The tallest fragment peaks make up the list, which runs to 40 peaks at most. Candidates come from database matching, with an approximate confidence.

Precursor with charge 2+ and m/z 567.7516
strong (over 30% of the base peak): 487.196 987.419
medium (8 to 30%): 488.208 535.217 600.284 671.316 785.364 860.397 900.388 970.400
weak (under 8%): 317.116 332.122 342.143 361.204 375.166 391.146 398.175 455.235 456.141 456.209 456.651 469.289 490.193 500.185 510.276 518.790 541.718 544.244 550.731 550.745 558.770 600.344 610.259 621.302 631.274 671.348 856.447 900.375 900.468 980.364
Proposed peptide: FSDNALPY[Phospho]K
Confidence: 0.99
Next best: none
Chemical formula: C49H72N11O18P
Share of listed intensity explained: 53%
Residues the ladder does not order: P7-K9
Matched peaks: y(3) at 487.196, y(4) at 600.284, y(5) at 671.316, y(6) at 785.364, y(7) at 900.388, y(8) at 987.419, b(5) at 535.217, y(8)-NH3 at 970.400, b(3)-H2O at 332.122, b(6)-NH3 at 631.274

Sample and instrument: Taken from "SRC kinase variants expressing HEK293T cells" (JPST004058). The sample was taken from Homo sapiens. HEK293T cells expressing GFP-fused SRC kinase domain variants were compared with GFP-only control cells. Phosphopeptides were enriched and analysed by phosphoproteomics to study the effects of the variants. The protease used was trypsin.